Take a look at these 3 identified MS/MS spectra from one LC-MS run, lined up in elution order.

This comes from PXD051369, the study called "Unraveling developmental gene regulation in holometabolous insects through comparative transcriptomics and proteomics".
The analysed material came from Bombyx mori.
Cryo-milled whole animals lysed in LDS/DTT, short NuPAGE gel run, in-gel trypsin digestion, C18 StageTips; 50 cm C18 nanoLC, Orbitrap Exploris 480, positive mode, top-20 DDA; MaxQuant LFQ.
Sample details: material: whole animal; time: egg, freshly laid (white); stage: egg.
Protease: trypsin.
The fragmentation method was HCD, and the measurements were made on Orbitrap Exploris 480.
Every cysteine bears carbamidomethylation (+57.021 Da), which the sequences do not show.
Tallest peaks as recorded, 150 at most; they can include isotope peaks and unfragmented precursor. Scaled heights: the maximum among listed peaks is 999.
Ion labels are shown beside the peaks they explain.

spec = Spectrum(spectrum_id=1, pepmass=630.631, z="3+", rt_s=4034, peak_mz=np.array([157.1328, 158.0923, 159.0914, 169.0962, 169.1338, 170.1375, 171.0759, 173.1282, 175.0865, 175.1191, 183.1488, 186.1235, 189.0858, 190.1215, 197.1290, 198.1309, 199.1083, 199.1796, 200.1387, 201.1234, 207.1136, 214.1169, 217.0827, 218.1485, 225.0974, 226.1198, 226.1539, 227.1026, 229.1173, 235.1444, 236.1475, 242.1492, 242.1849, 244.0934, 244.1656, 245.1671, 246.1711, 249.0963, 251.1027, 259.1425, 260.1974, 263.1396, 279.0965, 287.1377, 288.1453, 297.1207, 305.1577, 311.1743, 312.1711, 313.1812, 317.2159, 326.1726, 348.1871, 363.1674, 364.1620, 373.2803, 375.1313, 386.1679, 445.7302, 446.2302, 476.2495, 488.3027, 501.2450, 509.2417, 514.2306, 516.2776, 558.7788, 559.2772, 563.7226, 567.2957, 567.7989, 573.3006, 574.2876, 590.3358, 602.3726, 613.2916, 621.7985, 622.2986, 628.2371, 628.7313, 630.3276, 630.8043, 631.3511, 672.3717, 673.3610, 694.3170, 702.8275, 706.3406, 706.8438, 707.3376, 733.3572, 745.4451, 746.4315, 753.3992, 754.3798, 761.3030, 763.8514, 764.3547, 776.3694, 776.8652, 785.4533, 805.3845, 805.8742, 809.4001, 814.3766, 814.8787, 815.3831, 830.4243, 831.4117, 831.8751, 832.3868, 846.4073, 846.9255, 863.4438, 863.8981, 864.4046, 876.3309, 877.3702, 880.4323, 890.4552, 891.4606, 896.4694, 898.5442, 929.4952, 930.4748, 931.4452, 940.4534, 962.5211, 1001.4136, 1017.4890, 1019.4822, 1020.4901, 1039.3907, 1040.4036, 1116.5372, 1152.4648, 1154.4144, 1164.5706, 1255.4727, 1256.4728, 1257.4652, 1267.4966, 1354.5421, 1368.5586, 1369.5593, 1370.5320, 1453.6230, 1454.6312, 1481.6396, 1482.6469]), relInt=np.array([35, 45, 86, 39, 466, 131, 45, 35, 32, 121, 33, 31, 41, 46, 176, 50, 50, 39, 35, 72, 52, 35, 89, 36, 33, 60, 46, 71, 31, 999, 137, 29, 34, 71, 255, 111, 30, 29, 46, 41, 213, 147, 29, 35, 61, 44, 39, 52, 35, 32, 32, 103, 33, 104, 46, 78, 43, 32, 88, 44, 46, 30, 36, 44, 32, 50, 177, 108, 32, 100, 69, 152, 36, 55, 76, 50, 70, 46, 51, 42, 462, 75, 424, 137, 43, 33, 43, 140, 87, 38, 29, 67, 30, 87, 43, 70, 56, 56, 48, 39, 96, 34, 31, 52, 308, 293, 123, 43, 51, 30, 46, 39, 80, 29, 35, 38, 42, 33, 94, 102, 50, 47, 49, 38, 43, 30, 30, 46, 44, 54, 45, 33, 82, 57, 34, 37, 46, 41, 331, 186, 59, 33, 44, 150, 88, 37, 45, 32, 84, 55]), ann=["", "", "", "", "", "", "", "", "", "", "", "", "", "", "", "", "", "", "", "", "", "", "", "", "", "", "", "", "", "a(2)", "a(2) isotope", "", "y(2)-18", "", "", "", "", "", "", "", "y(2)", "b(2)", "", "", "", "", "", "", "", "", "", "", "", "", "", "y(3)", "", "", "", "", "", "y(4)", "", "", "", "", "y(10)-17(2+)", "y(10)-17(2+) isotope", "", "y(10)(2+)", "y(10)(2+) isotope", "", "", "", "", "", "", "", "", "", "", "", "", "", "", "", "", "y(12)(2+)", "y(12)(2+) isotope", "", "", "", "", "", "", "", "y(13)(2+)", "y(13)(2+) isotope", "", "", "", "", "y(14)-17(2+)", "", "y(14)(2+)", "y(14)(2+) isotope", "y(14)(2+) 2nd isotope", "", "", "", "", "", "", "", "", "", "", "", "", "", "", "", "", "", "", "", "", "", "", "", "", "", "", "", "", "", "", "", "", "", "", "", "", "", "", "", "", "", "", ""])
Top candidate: YVTDYDGDRSTEDLLK
Confidence in the match: 0.90
Mods: none; Theoretical neutral mass: 1888.8691 Da; Backbone bonds with an ion: 7 of 15; Observed mass: 1888.871 Da

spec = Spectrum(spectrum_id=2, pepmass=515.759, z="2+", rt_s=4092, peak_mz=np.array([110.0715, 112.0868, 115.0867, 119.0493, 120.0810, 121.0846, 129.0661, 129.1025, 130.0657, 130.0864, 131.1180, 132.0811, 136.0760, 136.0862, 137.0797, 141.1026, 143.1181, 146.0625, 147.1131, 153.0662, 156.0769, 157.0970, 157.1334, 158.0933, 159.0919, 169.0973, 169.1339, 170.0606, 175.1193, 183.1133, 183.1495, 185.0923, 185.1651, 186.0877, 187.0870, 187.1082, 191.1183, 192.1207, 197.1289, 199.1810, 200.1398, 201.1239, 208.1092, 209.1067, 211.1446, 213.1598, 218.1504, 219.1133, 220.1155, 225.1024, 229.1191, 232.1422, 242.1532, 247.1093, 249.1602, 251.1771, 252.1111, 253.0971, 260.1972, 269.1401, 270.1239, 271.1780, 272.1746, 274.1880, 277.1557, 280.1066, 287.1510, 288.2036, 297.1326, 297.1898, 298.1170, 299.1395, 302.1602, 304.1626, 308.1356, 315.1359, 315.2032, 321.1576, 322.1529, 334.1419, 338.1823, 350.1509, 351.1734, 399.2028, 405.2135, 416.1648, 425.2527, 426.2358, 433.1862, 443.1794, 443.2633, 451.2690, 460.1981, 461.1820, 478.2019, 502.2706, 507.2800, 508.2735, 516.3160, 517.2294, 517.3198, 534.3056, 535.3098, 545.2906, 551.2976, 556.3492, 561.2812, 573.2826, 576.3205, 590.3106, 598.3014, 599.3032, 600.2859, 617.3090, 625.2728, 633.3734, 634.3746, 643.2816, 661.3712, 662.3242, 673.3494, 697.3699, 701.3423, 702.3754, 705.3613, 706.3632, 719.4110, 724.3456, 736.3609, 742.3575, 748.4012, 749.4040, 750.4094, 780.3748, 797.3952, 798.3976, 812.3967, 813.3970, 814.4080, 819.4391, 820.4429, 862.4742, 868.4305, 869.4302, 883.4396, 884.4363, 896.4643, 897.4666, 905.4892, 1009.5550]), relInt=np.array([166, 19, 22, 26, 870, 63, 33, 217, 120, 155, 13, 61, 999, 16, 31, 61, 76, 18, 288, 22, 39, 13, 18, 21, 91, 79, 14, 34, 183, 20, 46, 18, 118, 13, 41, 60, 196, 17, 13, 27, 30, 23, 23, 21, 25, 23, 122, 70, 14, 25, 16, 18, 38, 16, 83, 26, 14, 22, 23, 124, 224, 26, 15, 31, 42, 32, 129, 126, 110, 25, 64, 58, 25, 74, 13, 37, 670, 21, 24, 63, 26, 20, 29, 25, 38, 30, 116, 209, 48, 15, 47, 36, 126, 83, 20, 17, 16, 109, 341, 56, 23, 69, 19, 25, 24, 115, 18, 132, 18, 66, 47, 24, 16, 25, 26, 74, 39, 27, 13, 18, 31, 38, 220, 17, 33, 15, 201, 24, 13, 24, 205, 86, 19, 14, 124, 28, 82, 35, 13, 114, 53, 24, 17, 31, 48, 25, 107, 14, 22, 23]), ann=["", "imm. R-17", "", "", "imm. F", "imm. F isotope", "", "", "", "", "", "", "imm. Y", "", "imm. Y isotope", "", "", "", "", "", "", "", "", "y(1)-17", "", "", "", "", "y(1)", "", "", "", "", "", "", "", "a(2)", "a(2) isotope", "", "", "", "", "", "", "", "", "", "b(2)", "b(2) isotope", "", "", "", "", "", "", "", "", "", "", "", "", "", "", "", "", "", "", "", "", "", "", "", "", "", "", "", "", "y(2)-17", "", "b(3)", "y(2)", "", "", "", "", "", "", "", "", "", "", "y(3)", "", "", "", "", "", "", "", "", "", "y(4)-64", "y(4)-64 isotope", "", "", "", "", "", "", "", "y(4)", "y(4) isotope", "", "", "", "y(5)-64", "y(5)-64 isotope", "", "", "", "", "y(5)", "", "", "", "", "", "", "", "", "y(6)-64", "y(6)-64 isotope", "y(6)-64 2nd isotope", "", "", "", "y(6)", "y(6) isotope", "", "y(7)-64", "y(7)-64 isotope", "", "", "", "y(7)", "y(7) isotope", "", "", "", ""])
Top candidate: FADVM[Oxidation]IYR
Confidence in the match: 0.90
Mods: oxidation on M5; Theoretical neutral mass: 1029.4954 Da; Backbone bonds with an ion: 7 of 7; Observed mass: 1029.503 Da

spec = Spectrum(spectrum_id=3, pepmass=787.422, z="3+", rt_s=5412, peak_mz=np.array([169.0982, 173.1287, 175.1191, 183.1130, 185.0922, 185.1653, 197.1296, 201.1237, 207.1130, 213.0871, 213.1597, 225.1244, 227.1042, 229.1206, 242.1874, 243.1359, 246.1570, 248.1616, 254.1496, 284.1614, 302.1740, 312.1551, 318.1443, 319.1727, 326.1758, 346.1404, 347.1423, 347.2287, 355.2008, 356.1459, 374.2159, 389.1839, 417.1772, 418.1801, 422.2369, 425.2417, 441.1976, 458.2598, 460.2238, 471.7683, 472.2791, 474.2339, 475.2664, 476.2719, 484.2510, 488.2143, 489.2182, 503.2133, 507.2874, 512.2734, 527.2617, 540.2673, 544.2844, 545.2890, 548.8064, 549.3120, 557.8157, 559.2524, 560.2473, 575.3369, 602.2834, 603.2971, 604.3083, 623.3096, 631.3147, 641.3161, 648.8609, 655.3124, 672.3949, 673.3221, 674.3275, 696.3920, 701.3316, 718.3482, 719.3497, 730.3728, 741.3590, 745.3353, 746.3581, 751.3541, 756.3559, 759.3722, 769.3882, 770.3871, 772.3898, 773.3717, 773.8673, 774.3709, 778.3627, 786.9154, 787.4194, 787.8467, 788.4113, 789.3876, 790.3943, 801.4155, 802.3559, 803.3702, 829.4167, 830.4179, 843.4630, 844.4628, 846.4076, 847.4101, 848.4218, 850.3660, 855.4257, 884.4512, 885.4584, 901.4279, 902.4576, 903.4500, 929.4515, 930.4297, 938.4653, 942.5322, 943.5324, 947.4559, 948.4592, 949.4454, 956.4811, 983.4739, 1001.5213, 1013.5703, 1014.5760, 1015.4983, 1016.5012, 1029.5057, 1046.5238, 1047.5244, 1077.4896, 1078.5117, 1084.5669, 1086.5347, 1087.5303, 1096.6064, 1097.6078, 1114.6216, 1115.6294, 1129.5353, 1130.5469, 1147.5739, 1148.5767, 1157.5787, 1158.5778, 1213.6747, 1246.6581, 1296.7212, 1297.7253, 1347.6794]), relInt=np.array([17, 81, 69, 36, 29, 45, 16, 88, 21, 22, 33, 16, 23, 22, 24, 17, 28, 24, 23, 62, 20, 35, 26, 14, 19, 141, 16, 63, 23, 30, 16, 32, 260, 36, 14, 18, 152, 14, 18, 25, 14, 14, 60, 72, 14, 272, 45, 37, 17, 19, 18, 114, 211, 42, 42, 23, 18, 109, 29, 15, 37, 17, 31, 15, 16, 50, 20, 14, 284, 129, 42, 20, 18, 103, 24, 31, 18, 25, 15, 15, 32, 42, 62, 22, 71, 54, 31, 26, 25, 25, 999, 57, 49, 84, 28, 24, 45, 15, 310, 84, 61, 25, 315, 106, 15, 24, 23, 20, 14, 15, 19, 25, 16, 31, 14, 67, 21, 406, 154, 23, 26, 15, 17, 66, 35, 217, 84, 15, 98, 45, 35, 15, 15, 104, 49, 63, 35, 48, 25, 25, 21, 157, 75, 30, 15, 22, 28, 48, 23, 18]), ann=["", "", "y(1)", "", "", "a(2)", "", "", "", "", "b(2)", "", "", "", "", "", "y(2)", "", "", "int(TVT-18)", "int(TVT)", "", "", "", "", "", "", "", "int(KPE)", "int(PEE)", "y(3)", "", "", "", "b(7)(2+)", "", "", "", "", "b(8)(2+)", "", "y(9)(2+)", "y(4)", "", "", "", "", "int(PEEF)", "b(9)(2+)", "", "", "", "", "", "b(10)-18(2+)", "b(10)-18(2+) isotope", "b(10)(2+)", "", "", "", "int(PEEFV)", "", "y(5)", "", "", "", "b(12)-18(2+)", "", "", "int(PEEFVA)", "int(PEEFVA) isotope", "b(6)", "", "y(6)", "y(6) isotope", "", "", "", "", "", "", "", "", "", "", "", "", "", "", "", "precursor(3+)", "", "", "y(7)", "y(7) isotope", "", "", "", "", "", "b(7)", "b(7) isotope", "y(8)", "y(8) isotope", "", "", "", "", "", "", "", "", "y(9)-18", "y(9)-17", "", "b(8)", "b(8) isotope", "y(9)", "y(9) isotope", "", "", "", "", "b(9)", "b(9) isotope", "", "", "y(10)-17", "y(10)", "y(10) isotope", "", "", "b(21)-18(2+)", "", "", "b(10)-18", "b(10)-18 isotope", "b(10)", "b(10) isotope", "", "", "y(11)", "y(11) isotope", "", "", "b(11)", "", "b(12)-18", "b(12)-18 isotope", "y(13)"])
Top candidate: VLKPEEFVATVTVTGANETQAR
Confidence in the match: 0.99
Mods: none; Theoretical neutral mass: 2359.2383 Da; Backbone bonds with an ion: 17 of 21; Protein: Histone acetyltransferase type B catalytic subunit (A0A8R2AKD3); Observed mass: 2359.244 Da